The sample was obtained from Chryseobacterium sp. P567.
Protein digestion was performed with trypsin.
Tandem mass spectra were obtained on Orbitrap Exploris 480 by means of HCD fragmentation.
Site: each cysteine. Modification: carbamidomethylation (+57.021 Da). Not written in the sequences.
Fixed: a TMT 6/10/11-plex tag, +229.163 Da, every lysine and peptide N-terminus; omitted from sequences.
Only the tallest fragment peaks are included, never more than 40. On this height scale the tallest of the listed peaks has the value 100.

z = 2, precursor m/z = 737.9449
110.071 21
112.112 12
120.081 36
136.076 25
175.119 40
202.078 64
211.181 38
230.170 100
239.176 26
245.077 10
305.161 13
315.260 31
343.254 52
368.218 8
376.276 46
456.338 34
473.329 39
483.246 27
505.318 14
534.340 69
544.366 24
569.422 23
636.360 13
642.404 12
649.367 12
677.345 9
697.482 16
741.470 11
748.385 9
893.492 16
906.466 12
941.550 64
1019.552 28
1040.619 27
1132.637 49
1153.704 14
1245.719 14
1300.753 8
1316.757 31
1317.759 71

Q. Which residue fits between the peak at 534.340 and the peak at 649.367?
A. They sit 115.027 apart, and that matches aspartate (D) (residue mass 115.027).

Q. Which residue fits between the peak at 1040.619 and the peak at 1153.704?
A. A gap of 113.085 fits leucine or isoleucine (L/I), residue mass 113.084.

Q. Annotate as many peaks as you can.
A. 230.17 is intact tag | 534.34 is y4 | 941.55 is b6 | 343.25 is b1 | 1132.64 is y9 | 175.12 is y1 | 120.08 is immonium F | 456.34 is b2 | 315.26 is a1 | 1019.55 is y8 | 1040.62 is b7 | 569.42 is b3 | 697.48 is b4 | 1153.70 is b8 | 305.16 is y2-NH3 | 906.47 is y7 | 649.37 is y5 | 245.08 is int ED

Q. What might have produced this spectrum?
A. ILLQEDVLFR
ID confidence: near certain

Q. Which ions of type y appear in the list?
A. y1, y4, y5, y7, y8 and y9.